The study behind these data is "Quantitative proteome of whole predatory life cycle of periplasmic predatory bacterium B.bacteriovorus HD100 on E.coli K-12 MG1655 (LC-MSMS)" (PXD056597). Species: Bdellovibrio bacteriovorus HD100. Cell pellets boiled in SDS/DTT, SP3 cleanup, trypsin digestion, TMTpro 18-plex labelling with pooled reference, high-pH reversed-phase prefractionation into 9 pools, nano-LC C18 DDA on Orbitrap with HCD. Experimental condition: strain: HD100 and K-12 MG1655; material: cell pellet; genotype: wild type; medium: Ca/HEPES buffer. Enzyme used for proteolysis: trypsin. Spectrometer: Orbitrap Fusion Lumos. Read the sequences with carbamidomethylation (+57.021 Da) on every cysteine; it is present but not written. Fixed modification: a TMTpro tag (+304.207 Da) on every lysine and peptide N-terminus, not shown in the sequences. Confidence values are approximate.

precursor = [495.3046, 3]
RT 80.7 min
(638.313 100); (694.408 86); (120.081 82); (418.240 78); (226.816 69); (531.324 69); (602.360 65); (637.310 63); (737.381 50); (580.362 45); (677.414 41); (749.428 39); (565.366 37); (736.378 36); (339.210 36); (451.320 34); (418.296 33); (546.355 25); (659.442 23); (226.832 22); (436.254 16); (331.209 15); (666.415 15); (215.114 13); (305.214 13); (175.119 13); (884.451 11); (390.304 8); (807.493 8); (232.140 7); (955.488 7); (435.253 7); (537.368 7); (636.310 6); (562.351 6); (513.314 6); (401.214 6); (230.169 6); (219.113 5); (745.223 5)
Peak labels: y1 +K = 451.320; y2 +E = 580.362; y3 +P = 677.414; y3++ = 339.210; b1 +L = 418.296; b2 +F = 565.366; b3 +E = 694.408; b4 +I = 807.493; y2-H2O = 562.351; a1 = 390.304; a2 = 537.368; a3 = 666.415; immonium F = 120.081; cleaved tag = 305.214
Best match: LFEIPEK
Assignment confidence: high, 99%
PTMs: only the fixed ones
Elemental formula: C58[13C]14H116N10[15N]4O18
Precursor mass error: -1.6 ppm
Backbone bonds with an ion: 6 of 6
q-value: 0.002
Apparently also in the isolation window: MSDVFALSVGR (3+, m/z 495.94): y1 = 175.119; y2 = 232.140; y3 = 331.209; y4 = 418.240; y5 = 531.324; y6 = 602.360; b3 = 638.313; b4 = 737.381; y7 = 749.428; b5 = 884.451; b6 = 955.488